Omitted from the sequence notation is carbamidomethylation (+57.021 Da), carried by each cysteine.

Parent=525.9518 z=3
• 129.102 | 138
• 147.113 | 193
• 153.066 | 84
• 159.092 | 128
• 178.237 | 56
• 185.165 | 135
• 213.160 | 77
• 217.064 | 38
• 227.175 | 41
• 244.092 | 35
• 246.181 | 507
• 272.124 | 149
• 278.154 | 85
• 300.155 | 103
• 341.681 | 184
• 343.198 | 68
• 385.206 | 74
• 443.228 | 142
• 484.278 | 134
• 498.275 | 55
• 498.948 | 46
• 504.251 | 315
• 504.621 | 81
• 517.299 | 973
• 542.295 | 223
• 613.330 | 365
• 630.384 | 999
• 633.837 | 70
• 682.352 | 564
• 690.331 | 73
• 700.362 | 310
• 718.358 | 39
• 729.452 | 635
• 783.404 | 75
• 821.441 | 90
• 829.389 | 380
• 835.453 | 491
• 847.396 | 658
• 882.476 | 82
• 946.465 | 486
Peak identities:
* 147.113 = y1 +K
* 246.181 = y2 +V
* 517.299 = y5 +VGD
* 630.384 = y6 +L
* 729.452 = y7 +V
* 443.228 = b4
* 542.295 = b5 +V
* 613.330 = b6 +A
* 700.362 = b7 +S
* 847.396 = b8 +M[Oxidation]
* 946.465 = b9 +V
* 129.102 = y1-H2O
* 343.198 = y3-H2O
* 682.352 = b7-H2O
* 341.681 = b7-H2O^2
* 783.404 = b8-CH4SO
* 829.389 = b8-H2O
* 504.621 = prec-CH4SO^3
* 185.165 = int VL-CO
* 213.160 = int VL
* 244.092 = int NE
* 272.124 = int VGD
* 300.155 = int EVA
* 385.206 = int LVGD
ID: KANEVASM[Oxidation]VLVGDVK 0.99
Calculated monoisotopic mass: 1574.8338 Da
Precursor error: -0.1 ppm
Observed mass: 1574.834 Da
Residues the ladder does not order: K1-E4, V11-D13

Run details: Species listed for the study: Spodoptera frugiperda and Trichoplusia ni. Sample details: strain: High Five; material: cells; extract: tryptic peptides, high pH reversed-phase prefractionated; method: MaxQuant Andromeda peak list, HCD FTMS. Enzymatic digestion was performed using trypsin. Fragment peaks have been charge-reduced to 1+ wherever their charge could be determined.